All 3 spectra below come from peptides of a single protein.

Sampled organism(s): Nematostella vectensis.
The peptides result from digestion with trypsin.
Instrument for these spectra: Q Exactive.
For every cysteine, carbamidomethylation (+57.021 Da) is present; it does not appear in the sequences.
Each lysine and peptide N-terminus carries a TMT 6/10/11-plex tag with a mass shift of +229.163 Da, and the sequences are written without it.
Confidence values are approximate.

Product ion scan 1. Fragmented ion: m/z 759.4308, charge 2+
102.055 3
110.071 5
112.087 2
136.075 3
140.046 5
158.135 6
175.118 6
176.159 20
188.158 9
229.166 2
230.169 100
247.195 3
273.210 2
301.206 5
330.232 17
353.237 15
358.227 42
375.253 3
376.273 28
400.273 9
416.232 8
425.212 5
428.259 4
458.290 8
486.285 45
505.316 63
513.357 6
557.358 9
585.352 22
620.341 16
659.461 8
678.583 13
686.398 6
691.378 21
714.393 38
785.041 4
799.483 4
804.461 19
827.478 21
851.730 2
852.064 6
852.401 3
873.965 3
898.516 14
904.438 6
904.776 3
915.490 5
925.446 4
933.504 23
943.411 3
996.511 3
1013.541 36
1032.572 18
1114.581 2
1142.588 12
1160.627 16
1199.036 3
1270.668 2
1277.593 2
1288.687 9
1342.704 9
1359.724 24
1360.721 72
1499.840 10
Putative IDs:
- QQVELADEK | secure
Fragment matches: 376.273: y1, 505.316: y2, 620.341: y3, 691.378: y4, 804.461: y5, 933.504: y6, 1032.572: y7, 1160.627: y8, 358.227: b1, 486.285: b2, 585.352: b3, 714.393: b4, 827.478: b5, 898.516: b6, 1013.541: b7, 1142.588: b8, 915.490: y6-H2O, 996.511: b7-NH3, 330.232: a1, 458.290: a2, 557.358: a3, 686.398: a4, 799.483: a5, 1114.581: a8, 102.055: imm. E, 230.169: whole tag

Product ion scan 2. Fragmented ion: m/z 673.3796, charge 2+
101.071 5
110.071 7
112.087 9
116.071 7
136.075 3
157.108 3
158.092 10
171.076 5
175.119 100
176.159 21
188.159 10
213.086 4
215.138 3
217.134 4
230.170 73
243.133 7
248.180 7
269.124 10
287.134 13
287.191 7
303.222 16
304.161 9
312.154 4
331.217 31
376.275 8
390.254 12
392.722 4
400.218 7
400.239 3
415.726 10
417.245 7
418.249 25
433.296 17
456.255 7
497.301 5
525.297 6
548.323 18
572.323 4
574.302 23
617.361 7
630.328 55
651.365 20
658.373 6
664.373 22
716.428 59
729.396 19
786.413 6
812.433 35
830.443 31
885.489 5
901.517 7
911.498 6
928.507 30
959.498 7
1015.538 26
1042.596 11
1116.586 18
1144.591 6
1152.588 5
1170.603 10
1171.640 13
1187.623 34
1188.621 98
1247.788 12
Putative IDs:
- TSPDVTVIER | secure
Fragment matches: 175.119: y1, 304.161: y2, 417.245: y3, 617.361: y5, 716.428: y6, 928.507: y8, 1015.538: y9, 331.217: b1, 418.249: b2, 630.328: b4, 729.396: b5, 830.443: b6, 1042.596: b8, 1171.640: b9, 157.108: y1-H2O, 158.092: y1-NH3, 287.134: y2-NH3, 400.218: y3-NH3, 400.239: b2-H2O, 812.433: b6-H2O, 911.498: b7-H2O, 303.222: a1, 390.254: a2, 664.373: parent-H2O++, 213.086: internal PD, 215.138: internal IE-CO, 243.133: internal IE, 312.154: internal PDV, 112.087: imm. R-NH3, 230.170: whole tag

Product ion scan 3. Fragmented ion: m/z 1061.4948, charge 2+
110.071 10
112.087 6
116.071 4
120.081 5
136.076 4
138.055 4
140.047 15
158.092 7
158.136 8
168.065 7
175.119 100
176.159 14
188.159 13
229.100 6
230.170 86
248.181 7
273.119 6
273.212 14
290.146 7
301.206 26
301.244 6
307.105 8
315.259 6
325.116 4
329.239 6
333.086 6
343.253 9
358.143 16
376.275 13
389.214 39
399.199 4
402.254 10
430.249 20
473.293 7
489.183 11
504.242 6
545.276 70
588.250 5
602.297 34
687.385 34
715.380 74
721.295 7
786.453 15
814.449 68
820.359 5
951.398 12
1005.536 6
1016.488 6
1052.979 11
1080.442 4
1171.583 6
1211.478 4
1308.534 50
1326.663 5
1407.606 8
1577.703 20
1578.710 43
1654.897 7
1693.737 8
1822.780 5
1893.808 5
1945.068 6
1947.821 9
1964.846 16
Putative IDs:
- AEDGLVPMEMVGCDVDR | secure
Fragment matches: 175.119: y1, 290.146: y2, 389.214: y3, 504.242: y4, 721.295: y6, 820.359: y7, 951.398: y8, 1080.442: y9, 1211.478: y10, 1308.534: y11, 1407.606: y12, 1577.703: y14, 301.206: b1, 430.249: b2, 545.276: b3, 602.297: b4, 715.380: b5, 814.449: b6, 1171.583: b9, 158.092: y1-NH3, 273.119: y2-NH3, 273.212: a1, 402.254: a2, 687.385: a5, 786.453: a6, 1052.979: parent-NH3++, 229.100: internal PM, 333.086: internal GCD, 358.143: internal PME, 489.183: internal PMEM, 588.250: internal PMEMV, 112.087: imm. R-NH3, 230.170: whole tag

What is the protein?
Uncharacterized protein (NEMVEDRAFT_v1g223229, A7T734).

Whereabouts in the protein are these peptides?
QQVELADEK (176-184), TSPDVTVIER (683-692), AEDGLVPMEMVGCDVDR (1015-1031).

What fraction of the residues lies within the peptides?
36 of the 1046 residues, or 3%.